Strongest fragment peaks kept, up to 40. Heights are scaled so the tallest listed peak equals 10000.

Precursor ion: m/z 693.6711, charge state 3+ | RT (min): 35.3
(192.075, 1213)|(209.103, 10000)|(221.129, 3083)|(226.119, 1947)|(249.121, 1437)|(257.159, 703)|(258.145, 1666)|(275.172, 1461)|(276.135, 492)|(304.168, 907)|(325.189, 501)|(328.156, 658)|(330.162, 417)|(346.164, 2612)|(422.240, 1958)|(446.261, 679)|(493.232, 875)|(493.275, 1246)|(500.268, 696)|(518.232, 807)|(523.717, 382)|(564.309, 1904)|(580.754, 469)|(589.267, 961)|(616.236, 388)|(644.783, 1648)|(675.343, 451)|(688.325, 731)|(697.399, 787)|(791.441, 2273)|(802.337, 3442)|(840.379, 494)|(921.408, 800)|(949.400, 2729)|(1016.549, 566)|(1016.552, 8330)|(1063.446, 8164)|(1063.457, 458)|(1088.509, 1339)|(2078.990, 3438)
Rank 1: AHHFGHDFNPQVQAAFQK
ID confidence: 99%
Also possible: none close
PTMs: none; Formula: C95H131N29O25; Calculated mass: 2077.9871 Da; Cleavages seen: 12 of 17; Neutral mass: 2077.991 Da
Marked peaks: 275.172 = y2; 422.240 = y3; 493.275 = y4; 564.309 = y5; 791.441 = y7; 1016.552 = y9; 209.103 = b2; 346.164 = b3; 493.232 = b4; 802.337 = b7; 949.400 = b8; 1063.446 = b9; 580.754 = b10++; 644.783 = b11++; 257.159 = y2-H2O; 258.145 = y2-NH3; 675.343 = y6-NH3; 500.268 = y9-NH3++; 328.156 = b3-H2O; 523.717 = b9-NH3++; 921.408 = a8; 2078.990 = precursor; 226.119 = internal PQ; 276.135 = internal FQ; 325.189 = internal PQV

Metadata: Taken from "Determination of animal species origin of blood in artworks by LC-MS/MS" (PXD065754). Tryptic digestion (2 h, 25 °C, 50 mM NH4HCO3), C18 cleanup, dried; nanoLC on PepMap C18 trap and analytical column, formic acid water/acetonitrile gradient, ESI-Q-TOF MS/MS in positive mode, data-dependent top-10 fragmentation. Experimental condition: extract: tryptic peptide digest. Cleaved with trypsin. Instrument = timsTOF HT.